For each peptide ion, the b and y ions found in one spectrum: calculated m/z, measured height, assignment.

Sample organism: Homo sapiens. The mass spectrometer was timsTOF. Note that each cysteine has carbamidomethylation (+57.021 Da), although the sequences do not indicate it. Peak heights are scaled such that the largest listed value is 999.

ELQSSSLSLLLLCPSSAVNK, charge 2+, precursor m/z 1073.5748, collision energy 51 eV
458.225/853 (b4)
605.325/828 (y6)
702.378/999 (y7)
832.405/755 (b8)
862.409/536 (y8)
975.493/792 (y9)
1088.577/828 (y10)
1401.777/244 (y13)

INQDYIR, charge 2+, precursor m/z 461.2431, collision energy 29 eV
288.203/421 (y2)
451.266/412 (y3)
566.293/999 (y4)
694.352/754 (y5)
747.367/657 (b6)
808.395/964 (y6)

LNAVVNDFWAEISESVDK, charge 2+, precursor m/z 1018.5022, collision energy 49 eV
228.134/999 (b2)
299.171/589 (b3)
398.240/496 (b4)
664.315/304 (y6)
777.399/152 (y7)
977.479/232 (y9)
1059.526/86 (b9)
1163.558/304 (y10)
1310.626/146 (y11)

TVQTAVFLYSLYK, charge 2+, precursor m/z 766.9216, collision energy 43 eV
310.176/147 (y2)
329.182/454 (b3)
423.260/339 (y3)
430.230/203 (b4)
501.267/248 (b5)
510.292/814 (y4)
673.356/999 (y5)
747.404/157 (b7)
786.440/199 (y6)
933.508/335 (y7)
1032.576/335 (y8)
1103.614/42 (y9)
1204.661/283 (y10)
1332.720/31 (y11)